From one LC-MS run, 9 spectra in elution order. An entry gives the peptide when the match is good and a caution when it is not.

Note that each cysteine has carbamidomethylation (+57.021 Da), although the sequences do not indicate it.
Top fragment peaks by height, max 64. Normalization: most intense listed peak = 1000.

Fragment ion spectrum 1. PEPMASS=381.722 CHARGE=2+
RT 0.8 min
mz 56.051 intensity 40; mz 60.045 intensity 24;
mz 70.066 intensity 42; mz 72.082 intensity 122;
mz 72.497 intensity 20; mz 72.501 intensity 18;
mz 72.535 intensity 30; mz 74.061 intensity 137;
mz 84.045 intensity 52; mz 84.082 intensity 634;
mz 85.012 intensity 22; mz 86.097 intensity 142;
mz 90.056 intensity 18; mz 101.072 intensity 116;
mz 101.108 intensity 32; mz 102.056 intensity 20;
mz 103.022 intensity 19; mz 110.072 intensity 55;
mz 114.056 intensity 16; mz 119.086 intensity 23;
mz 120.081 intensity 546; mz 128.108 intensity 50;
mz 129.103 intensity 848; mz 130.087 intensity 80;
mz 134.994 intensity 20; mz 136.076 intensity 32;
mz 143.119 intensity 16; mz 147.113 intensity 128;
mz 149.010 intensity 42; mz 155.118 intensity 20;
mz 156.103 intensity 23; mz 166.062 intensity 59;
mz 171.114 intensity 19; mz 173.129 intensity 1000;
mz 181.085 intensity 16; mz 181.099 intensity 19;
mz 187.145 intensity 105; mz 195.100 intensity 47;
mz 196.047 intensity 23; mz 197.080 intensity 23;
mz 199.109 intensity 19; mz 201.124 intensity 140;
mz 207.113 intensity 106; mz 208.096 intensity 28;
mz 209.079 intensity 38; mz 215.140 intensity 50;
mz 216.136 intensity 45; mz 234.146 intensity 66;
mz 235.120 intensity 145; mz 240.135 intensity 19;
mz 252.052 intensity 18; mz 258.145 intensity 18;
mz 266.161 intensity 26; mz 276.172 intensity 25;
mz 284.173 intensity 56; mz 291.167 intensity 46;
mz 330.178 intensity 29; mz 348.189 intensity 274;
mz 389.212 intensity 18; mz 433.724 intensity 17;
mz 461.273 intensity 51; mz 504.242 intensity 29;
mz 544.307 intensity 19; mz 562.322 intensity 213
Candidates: {"TVTIGGSK": "highly likely, 95%"}
Matched intensity: 68% | Bond coverage: 6 of 7 | Stretches of unproven order: T1-V2
Assigned peaks:
60.045	immonium S
72.082	immonium V
74.061	a1+
84.082	immonium K-NH3
86.097	immonium L/I
101.108	immonium K
129.103	y1-H2O+
130.087	y1-NH3+
143.119	internal IG-CO
147.113	y1+
171.114	internal IG
173.129	a2+
187.145	internal TI-CO
201.124	b2+
215.140	internal TI
216.136	y2-H2O+
234.146	y2+
291.167	y3+
330.178	y4-H2O+
348.189	y4+
461.273	y5+
544.307	y6-H2O+
562.322	y6+

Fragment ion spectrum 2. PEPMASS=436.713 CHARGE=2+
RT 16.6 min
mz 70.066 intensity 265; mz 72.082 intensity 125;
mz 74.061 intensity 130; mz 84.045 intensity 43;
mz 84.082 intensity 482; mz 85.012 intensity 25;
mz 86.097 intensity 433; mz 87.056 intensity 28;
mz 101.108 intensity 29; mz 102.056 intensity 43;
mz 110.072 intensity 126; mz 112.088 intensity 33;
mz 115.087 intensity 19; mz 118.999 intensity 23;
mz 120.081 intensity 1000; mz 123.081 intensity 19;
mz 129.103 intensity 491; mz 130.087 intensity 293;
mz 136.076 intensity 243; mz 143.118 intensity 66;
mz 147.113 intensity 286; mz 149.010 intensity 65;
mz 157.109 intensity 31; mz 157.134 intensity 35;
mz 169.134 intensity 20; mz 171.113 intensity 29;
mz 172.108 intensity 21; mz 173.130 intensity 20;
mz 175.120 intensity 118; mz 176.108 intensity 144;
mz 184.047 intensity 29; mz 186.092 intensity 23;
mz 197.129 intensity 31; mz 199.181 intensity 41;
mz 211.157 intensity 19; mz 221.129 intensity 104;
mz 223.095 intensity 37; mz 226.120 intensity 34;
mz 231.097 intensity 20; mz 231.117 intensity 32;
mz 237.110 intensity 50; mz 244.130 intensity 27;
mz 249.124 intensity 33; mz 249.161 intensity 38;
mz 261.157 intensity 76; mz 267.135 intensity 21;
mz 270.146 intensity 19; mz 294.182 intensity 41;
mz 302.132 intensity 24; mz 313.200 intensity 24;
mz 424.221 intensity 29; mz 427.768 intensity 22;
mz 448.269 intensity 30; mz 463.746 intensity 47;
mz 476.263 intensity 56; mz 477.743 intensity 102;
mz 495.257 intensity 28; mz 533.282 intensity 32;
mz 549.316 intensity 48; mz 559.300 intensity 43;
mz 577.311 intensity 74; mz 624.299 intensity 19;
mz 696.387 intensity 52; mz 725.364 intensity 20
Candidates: {"FTEAYNK": "more likely than not, 80%"}
Assigned peaks:
74.061	immonium T
84.045	immonium E-H2O
84.082	immonium K-NH3
87.056	immonium N
101.108	immonium K
102.056	immonium E
120.081	immonium F
129.103	y1-H2O+
130.087	y1-NH3+
136.076	immonium Y
147.113	y1+
221.129	a2+
244.130	y2-NH3+
249.124	b2+
261.157	y2+
424.221	y3+
495.257	y4+
624.299	y5+

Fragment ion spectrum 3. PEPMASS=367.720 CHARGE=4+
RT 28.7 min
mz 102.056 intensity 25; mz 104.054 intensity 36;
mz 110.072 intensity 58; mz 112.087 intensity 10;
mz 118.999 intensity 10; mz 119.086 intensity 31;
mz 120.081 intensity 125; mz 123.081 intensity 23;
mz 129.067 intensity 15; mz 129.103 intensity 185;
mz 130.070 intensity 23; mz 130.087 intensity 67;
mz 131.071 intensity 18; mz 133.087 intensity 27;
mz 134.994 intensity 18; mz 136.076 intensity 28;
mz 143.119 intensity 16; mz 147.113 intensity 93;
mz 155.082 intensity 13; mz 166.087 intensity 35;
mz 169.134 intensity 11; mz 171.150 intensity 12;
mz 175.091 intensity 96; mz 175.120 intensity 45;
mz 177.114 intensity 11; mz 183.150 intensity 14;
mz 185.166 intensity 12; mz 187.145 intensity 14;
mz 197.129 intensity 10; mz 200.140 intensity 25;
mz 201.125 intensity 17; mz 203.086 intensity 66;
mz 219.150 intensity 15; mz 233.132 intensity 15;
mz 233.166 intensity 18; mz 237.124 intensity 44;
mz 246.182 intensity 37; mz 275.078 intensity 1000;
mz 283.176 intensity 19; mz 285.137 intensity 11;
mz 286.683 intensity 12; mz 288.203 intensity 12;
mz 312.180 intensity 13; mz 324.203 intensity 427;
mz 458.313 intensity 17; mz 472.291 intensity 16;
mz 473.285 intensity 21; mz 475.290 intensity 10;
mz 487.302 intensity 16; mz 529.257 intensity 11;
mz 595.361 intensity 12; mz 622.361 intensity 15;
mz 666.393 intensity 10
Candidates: no peptide assigned

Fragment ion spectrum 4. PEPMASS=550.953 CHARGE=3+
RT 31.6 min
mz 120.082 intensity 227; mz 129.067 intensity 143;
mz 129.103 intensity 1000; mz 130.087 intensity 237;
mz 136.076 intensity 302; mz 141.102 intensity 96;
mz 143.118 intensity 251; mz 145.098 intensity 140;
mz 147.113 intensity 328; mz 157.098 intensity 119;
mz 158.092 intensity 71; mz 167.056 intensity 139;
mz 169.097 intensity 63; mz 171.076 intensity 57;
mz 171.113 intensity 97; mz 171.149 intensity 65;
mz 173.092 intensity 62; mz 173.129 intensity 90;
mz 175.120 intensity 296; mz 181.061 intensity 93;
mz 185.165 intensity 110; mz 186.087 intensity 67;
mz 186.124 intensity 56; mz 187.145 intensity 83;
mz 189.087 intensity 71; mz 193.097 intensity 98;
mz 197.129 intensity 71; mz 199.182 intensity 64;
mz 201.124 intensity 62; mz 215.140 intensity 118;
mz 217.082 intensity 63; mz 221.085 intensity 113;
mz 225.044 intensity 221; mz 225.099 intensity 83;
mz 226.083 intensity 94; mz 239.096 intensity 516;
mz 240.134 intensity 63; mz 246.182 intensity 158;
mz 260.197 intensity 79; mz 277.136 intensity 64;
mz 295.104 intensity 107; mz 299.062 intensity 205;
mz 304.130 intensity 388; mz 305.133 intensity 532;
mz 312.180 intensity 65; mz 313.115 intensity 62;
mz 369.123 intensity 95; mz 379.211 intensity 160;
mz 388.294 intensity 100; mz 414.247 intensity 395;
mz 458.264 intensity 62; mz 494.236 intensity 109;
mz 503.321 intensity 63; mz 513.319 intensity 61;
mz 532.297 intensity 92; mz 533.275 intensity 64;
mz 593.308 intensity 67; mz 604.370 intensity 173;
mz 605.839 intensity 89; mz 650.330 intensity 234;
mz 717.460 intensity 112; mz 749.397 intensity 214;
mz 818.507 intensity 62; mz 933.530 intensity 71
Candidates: no reliable match

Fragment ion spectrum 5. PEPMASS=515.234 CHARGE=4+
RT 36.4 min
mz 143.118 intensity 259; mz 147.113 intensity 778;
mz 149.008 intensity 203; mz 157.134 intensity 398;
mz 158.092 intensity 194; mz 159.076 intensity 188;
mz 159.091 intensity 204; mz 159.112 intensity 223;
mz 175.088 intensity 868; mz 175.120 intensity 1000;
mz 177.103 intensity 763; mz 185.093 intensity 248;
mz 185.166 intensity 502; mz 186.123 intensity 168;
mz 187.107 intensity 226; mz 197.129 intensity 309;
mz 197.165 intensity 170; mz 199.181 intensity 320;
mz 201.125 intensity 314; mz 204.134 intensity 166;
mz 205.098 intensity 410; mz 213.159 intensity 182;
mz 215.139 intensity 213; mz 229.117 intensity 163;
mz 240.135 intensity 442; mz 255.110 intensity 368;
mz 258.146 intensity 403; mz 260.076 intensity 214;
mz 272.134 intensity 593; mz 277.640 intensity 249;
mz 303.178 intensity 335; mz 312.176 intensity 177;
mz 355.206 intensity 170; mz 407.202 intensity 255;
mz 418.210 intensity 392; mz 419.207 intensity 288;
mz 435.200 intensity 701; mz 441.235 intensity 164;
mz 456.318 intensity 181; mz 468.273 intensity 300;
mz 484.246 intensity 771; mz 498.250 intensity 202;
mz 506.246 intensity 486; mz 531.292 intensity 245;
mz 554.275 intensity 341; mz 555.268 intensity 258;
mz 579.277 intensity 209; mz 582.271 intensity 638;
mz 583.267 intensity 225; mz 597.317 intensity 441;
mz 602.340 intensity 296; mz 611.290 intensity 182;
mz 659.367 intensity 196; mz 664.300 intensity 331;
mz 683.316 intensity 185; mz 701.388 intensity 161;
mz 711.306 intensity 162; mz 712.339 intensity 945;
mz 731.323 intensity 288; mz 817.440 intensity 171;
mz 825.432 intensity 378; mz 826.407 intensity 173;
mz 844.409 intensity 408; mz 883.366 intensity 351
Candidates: none found

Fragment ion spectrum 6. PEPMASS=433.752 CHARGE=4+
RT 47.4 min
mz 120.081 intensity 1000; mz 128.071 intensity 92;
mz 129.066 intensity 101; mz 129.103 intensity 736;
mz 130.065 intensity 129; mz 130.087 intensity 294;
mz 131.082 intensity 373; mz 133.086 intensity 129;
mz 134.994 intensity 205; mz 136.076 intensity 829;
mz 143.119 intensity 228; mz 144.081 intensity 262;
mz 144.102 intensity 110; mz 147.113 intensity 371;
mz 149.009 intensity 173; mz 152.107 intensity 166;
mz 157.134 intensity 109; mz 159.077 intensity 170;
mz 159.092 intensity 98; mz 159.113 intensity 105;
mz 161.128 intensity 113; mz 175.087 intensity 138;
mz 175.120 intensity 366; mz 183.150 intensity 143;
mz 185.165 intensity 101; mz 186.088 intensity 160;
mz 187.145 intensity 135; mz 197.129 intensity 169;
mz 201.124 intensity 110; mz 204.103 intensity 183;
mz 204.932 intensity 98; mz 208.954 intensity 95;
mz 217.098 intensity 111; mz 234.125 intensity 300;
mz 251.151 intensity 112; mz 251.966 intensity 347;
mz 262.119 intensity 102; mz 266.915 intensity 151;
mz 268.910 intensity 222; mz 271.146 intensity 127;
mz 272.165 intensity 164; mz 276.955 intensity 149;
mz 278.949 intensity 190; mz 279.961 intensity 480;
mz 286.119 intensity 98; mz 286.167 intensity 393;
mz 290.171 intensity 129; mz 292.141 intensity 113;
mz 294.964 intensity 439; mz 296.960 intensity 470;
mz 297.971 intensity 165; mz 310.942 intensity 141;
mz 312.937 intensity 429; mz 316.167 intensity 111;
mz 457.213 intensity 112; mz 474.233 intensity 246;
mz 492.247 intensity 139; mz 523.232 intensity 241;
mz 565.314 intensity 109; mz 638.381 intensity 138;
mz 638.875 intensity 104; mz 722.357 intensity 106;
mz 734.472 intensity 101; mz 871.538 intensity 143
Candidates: {"SAGAGLPGHIHLHIVPR": "about even, 60%"}
Assigned peaks:
131.082	a2+
159.077	b2+
175.120	y1+
638.381	y11++
734.472	y6+
871.538	y7+

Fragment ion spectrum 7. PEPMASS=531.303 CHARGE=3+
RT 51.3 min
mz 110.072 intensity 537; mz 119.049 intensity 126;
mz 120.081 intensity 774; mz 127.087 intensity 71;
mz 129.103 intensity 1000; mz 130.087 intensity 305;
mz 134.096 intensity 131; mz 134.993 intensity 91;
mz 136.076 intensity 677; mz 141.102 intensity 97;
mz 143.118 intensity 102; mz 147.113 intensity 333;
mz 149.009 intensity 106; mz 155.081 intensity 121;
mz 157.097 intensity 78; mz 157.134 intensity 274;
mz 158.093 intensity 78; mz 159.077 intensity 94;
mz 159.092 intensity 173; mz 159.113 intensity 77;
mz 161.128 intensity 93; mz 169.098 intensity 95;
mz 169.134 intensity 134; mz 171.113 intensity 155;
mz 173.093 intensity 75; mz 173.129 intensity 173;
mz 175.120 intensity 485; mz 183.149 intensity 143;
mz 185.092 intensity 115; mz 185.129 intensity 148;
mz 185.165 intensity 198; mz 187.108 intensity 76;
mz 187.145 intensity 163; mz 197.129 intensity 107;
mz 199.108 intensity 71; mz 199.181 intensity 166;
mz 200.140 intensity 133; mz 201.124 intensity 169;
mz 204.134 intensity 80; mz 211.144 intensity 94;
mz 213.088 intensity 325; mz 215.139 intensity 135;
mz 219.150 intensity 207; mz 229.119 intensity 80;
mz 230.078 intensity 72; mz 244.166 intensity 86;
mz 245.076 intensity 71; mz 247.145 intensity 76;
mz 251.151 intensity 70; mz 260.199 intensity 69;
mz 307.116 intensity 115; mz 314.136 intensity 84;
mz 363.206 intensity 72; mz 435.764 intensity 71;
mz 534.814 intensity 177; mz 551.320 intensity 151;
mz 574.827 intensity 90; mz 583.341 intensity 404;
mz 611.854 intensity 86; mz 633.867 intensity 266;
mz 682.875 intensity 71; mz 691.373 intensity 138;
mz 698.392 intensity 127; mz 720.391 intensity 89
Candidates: {"LPDTPPTPVETLRR": "highly likely, 90%"}
Matched intensity: 17% | Bond coverage: 6 of 13 | Stretches of unproven order: L1-P2, P6-T7, P8-R13
Assigned peaks:
158.093	y1-NH3+
175.120	y1+
183.149	a2+
211.144	b2+
435.764	y7++
534.814	y9++
574.827	y10-NH3++
583.341	y10++
633.867	y11++
691.373	y12++

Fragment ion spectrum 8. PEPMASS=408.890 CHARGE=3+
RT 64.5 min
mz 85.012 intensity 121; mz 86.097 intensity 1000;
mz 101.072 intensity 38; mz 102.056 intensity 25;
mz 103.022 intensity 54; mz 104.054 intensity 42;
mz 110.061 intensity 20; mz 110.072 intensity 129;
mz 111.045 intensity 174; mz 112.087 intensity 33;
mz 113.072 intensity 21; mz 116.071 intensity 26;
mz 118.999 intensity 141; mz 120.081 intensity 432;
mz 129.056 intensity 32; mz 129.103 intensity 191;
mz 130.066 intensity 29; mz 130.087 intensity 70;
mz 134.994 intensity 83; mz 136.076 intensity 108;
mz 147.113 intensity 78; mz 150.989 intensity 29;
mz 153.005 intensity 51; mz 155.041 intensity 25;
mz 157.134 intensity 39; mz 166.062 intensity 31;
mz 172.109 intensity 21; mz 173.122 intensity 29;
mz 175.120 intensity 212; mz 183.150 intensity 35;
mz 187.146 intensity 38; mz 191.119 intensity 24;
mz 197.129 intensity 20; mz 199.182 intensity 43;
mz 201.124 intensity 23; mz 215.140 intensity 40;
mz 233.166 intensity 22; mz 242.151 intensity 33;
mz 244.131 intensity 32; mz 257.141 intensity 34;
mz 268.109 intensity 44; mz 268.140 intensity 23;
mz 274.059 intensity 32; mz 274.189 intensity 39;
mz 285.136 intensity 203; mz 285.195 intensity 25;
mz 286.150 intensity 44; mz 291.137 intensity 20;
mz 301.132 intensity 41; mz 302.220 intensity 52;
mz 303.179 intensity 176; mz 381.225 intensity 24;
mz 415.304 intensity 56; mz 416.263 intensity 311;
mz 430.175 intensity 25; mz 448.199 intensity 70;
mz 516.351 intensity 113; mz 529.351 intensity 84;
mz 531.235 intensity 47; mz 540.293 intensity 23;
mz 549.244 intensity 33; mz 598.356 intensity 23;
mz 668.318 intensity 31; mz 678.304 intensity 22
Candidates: {"FHYTFLLQR": "almost certain, 98%"}
Matched intensity: 59% | Bond coverage: 7 of 8 | Stretches of unproven order: F1-H2
Assigned peaks:
86.097	immonium L/I
101.072	immonium Q
110.072	immonium H
112.087	immonium R-NH3
120.081	immonium F
136.076	immonium Y
175.120	y1+
242.151	internal LQ
257.141	a2+
285.136	b2+
286.150	y2-NH3+
301.132	internal HY
303.179	y2+
416.263	y3+
448.199	b3+
529.351	y4+
531.235	b4-H2O+
549.244	b4+
678.304	b5-H2O+

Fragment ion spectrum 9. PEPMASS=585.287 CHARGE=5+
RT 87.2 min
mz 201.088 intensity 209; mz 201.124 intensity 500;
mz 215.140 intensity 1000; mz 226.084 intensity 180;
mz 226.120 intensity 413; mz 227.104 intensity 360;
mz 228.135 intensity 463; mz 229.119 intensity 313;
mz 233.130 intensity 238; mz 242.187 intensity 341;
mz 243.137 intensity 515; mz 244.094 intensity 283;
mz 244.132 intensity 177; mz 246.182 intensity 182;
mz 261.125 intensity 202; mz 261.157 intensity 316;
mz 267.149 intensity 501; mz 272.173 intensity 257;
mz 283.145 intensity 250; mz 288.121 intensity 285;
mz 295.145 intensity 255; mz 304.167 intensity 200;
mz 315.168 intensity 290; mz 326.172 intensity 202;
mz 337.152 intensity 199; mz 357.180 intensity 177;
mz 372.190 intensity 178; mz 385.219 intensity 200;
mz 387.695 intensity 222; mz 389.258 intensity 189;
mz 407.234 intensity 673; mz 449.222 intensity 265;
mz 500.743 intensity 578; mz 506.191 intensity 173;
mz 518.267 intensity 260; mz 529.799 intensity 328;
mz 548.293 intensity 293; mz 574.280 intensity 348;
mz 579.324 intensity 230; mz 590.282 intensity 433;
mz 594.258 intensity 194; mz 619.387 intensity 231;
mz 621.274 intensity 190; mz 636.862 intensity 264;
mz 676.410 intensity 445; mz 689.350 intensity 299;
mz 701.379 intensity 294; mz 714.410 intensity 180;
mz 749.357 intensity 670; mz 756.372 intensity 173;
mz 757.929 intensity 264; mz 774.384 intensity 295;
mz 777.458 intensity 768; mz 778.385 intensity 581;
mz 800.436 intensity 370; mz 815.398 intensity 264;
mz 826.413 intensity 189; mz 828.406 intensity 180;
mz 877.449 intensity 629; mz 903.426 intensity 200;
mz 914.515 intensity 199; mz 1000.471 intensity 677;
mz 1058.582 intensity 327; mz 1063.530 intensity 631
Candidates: {"LKFFQEYGKGDEWFFPEHTEPYK": "highly likely, 90%"}
Matched intensity: 19% | Bond coverage: 7 of 22 | Stretches of unproven order: L1-K2, F4-F14, H18-E20, P21-K23
Assigned peaks:
242.187	b2+
387.695	y6++
389.258	b3+
407.234	y3+
500.743	y8++
518.267	y4-H2O+
574.280	y9++
756.372	y6-H2O+
774.384	y6+
903.426	y7+
1000.471	y8+

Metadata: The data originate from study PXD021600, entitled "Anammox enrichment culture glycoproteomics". Species listed for the study: Candidatus Kuenenia stuttgartensis and Candidatus Brocadia sapporoensis. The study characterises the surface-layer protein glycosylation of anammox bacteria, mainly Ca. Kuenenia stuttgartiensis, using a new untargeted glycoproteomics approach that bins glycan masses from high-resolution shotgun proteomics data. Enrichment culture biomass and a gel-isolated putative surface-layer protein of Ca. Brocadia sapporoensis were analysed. Conditions of this sample: material: enrichment culture biomass. Proteolysis: trypsin. How were the spectra acquired? On Q Exactive, using HCD.